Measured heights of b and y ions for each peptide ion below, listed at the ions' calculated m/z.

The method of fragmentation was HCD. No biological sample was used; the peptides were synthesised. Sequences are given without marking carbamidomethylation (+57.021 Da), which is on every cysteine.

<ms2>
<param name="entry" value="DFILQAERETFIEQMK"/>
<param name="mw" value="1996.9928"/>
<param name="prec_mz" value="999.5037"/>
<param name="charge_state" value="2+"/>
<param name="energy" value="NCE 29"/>
<Mz>147.11 263.10 278.15 376.19 406.21 489.27 535.25 602.30 648.34 675.84 688.37 755.37 795.41 796.90 811.91 860.93 868.46 896.45 926.45 941.99 973.51 1025.50 1102.55 1181.60 1203.60 1350.67 1381.68 1463.75 1592.80</Mz>
<rel_int>609 729 869 769 579 230 999 120 360 130 130 250 160 170 240 130 290 110 200 789 130 110 120 110 300 410 150 410 180</rel_int>
<assignment>"y1" "b2" "y2" "b3" "y3" "b4" "y4" "b10++" "y5" "b11++" "b6" "y12++" "y6" "b13++" "y13++" "b14++" "y14++" "y7" "b15++" "y15++" "b8" "y8" "b9" "y9" "b10" "b11" "y11" "b12" "b13"</assignment>
</ms2>

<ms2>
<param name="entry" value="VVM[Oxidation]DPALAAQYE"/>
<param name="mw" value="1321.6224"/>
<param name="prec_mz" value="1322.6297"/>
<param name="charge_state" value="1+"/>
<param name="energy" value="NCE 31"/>
<Mz>148.06 199.14 311.12 346.18 461.21 558.26 629.30 742.38 813.42 862.43 884.45 1012.51 1175.58</Mz>
<rel_int>70 130 130 360 589 180 769 909 999 400 509 190 70</rel_int>
<assignment>"y1" "b2" "y2" "b3" "b4" "b5" "b6" "b7" "b8" "y8" "b9" "b10" "b11"</assignment>
</ms2>

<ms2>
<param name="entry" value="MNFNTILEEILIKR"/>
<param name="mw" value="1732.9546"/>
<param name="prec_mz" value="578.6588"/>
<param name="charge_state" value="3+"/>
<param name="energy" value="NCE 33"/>
<Mz>175.12 246.09 265.19 303.21 321.74 386.26 393.16 416.30 450.78 507.20 507.32 529.38 563.86 608.25 614.39 642.47 671.41 721.33 744.94 771.51 801.96 834.42 900.55 1013.64 1126.72 1227.77 1341.81</Mz>
<rel_int>300 729 70 280 100 40 100 350 110 10 360 559 220 60 350 340 360 40 480 470 340 10 759 999 220 140 70</rel_int>
<assignment>"y1" "b2" "y4++" "y2" "y5++" "y6++" "b3" "y3" "y7++" "b4" "y8++" "y4" "y9++" "b5" "y10++" "y5" "y11++" "b6" "y12++" "y6" "y13++" "b7" "y7" "y8" "y9" "y10" "y11"</assignment>
</ms2>

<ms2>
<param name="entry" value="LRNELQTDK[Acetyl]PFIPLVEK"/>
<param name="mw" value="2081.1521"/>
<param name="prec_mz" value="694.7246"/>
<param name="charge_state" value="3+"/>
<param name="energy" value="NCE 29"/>
<Mz>147.11 270.19 276.16 375.22 377.71 428.24 471.79 488.31 513.28 556.84 570.80 585.36 619.33 626.36 692.86 698.44 754.42 845.51 855.47 942.57 970.50 1112.67 1140.60 1227.70 1328.75 1497.81</Mz>
<rel_int>40 20 60 60 30 10 450 20 110 90 70 729 30 160 20 190 200 180 60 999 380 70 290 30 30 20</rel_int>
<assignment>"y1" "b2" "y2" "y3" "b6++" "b7++" "y8++" "y4" "b4" "y9++" "b9++" "y5" "b10++" "b5" "b11++" "y6" "b6" "y7" "b7" "y8" "b8" "y9" "b9" "y10" "y11" "b12"</assignment>
</ms2>

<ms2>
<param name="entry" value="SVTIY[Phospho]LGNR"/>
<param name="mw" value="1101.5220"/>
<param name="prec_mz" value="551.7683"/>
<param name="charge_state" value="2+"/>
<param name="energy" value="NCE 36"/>
<Mz>175.12 187.11 288.16 289.16 346.18 408.19 458.72 459.27 702.30 815.38 916.43</Mz>
<rel_int>120 300 120 70 220 80 20 320 999 310 629</rel_int>
<assignment>"y1" "b2" "b3" "y2" "y3" "y6++" "y7++" "y4" "y5" "y6" "y7"</assignment>
</ms2>

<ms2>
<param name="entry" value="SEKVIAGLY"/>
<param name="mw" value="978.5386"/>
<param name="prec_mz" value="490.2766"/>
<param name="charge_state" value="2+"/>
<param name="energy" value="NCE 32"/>
<Mz>182.08 217.08 295.17 343.20 345.18 444.25 557.33 628.37 685.39 763.47 798.47</Mz>
<rel_int>999 40 70 20 40 130 100 40 420 60 130</rel_int>
<assignment>"y1" "b2" "y2" "b7++" "b3" "b4" "b5" "b6" "b7" "y7" "b8"</assignment>
</ms2>

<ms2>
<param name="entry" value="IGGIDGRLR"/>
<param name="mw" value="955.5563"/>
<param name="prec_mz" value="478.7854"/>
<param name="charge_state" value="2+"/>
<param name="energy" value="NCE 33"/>
<Mz>171.11 175.12 228.13 251.17 288.20 308.68 341.22 365.22 393.73 422.24 456.25 501.33 616.35 669.37 729.44 782.45 786.46 843.48</Mz>
<rel_int>190 350 250 999 70 70 30 50 230 689 70 250 130 170 20 50 50 150</rel_int>
<assignment>"b2" "y1" "b3" "y4++" "y2" "y5++" "b4" "y6++" "y7++" "y8++" "b5" "y4" "y5" "b7" "y6" "b8" "y7" "y8"</assignment>
</ms2>

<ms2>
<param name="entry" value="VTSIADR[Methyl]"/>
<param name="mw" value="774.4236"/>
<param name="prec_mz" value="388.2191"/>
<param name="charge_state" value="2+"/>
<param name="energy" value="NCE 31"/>
<Mz>189.13 201.12 304.16 375.20 488.28 575.31 676.36</Mz>
<rel_int>390 230 40 400 200 999 430</rel_int>
<assignment>"y1" "b2" "y2" "y3" "y4" "y5" "y6"</assignment>
</ms2>

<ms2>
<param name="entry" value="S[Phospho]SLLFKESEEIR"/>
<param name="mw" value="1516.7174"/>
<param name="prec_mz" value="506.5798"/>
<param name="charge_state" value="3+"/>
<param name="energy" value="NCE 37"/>
<Mz>175.12 255.04 288.20 417.25 445.73 519.27 546.29 575.81 632.35 633.32 762.36 890.46 1037.53 1150.61</Mz>
<rel_int>290 30 420 230 330 270 170 110 20 729 999 480 270 20</rel_int>
<assignment>"y1" "b2" "y2" "y3" "y7++" "y8++" "y4" "y9++" "y10++" "y5" "y6" "y7" "y8" "y9"</assignment>
</ms2>